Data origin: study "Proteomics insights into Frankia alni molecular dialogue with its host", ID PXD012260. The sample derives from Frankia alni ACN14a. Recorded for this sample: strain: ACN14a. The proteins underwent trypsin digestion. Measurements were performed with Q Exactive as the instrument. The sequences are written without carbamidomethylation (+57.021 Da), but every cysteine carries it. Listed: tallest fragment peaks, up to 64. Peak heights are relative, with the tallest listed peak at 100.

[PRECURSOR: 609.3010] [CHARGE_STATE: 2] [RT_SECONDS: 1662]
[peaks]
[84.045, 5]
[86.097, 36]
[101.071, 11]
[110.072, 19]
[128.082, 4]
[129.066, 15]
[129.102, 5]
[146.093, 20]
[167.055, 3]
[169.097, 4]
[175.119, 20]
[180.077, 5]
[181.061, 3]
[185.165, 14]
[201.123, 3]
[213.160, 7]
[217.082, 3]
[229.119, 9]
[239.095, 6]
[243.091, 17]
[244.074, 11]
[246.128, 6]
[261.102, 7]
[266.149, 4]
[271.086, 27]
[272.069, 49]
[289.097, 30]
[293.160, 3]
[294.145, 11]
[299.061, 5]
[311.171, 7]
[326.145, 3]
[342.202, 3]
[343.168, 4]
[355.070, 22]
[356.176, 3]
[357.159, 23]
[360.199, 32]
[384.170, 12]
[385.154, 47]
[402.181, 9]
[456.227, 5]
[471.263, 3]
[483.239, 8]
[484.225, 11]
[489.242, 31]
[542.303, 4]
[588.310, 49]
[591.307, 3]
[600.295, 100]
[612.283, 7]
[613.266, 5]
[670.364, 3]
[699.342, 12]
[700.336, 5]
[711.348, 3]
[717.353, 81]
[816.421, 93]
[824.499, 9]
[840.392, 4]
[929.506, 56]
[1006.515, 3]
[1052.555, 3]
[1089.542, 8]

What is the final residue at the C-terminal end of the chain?
Arginine (R)

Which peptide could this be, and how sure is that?
QCIVEVEGQR
Posterior probability: 0.99
Competing matches: -

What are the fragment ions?
- immonium E-H2O, 84.045
- immonium L/I, 86.097
- a1+, 101.071
- y1+, 175.119
- internal IV-CO, 185.165
- internal VE-CO, 201.123
- internal IV, 213.160
- internal VE, 229.119
- a2+, 261.102
- b2-H2O+, 271.086
- b2-NH3+, 272.069
- b2+, 289.097
- internal IVE, 342.202
- y3+, 360.199
- b3-H2O+, 384.170
- b3-NH3+, 385.154
- b3+, 402.181
- b4-H2O+, 483.239
- b4-NH3+, 484.225
- y4+, 489.242
- y5+, 588.310
- precursor-H2O++, 600.295
- b5-H2O+, 612.283
- b5-NH3+, 613.266
- y6-H2O+, 699.342
- b6-H2O+, 711.348
- y6+, 717.353
- y7+, 816.421
- b7-H2O+, 840.392
- y8+, 929.506
- y9+, 1089.542